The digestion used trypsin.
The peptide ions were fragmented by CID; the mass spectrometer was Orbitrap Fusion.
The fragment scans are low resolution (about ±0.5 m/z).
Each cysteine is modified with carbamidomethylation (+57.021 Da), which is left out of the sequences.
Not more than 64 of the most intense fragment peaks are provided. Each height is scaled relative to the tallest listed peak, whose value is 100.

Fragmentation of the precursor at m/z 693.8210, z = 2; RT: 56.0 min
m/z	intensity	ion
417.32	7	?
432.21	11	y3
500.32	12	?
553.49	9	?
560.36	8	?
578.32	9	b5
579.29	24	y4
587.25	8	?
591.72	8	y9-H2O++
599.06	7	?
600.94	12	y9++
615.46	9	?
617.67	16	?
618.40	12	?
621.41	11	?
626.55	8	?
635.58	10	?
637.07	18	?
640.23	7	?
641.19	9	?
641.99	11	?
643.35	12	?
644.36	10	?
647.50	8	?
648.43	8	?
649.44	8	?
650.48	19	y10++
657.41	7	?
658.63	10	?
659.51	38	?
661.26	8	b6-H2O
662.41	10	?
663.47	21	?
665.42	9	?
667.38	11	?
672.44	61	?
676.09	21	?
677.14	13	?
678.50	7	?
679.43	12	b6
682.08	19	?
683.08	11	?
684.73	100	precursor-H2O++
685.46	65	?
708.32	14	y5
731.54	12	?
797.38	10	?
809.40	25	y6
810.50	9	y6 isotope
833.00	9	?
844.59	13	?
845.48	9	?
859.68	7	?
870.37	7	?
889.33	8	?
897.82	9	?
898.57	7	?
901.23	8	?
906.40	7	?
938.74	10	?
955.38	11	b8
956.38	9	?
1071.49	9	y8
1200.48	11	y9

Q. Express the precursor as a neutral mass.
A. Neutral mass = 2 × (m/z − 1.00728) = 1385.627 Da.

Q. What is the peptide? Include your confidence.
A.
1. SVEDFTEFEQR (confident, 99%)